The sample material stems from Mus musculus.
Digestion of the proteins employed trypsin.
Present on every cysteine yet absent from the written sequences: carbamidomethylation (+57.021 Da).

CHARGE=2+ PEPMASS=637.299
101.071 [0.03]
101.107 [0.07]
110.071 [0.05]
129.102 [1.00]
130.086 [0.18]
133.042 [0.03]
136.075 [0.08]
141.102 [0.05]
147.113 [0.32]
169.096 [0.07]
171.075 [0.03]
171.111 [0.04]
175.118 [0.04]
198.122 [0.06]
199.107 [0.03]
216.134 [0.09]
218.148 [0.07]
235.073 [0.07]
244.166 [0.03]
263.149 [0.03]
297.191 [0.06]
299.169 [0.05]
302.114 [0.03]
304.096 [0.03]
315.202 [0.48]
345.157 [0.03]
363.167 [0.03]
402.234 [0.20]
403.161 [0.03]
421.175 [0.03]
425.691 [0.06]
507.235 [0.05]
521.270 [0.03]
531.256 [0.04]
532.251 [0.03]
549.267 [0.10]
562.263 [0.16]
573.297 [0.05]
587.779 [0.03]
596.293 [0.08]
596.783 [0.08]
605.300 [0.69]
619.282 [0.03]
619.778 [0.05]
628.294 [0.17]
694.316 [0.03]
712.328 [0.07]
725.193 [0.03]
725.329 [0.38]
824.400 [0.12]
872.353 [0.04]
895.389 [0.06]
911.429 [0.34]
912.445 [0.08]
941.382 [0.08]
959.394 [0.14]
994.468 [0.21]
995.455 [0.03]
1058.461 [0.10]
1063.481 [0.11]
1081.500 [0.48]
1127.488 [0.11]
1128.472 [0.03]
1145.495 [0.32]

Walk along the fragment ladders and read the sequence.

The precursor, m/z 637.299 with charge state 2+, has neutral mass 1272.583 Da.

y ions in order from the C-terminus, measured from water plus a proton (19.018):
y1 147.113: +128.095 = K
y2 218.148: +71.035 = A
y3 315.202: +97.054 = P
y4 402.234: +87.032 = S
y5 562.263: +160.029 = C(+57.02)
y6 725.329: +163.066 = Y
y7 824.400: +99.071 = V
y8 911.429: +87.029 = S
y9 1058.461: +147.032 = M(+15.99)
y10 1145.495: +87.034 = S
Delta (MH+ - last y): 128.10 = K

Start at 1.007 (a proton) and follow the b series from the N-terminus:
b2 216.134: +215.127 = possibly K + S
b3 363.167: +147.033 = M(+15.99)
b5 549.267: +186.100 = possibly S + V
b6 712.328: +163.061 = Y
b7 872.353: +160.025 = C(+57.02)
b8 959.394: +87.041 = S
b10 1127.488: +168.094 = possibly A + P
What remains between the final b ion and the whole peptide (MH+, less water)? 128.09 = K

The peptide in the match is KSM(ox)SVYCSPAK, at 1272.584 Da by calculation.

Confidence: near certain, 99%
Fragment annotation: y1 147.113, y2 218.148, y3 315.202, y4 402.234, y5 562.263, y6 725.329, y7 824.400, y8 911.429, y9 1058.461, y10 1145.495, b2 216.134, b3 363.167, b5 549.267, b6 712.328, b7 872.353, b8 959.394, b10 1127.488, y1-H2O 129.102, y1-NH3 130.086, y3-H2O 297.191, y9-CH4SO 994.468, y10-CH4SO 1081.500, y10-NH3 1128.472, b2-H2O 198.122, b2-NH3 199.107, b3-CH4SO 299.169, b3-H2O 345.157, b5-H2O 531.256, b6-H2O 694.316, b8-H2O 941.382, b10-CH4SO 1063.481, a1 101.107, p-CH4SO++ 605.300, p-H2O++ 628.294, internal PA-CO 141.102, internal PA 169.096, internal SM(ox) 235.073, internal SM(ox)SV 421.175, immonium C(cam) 133.042, immonium Y 136.075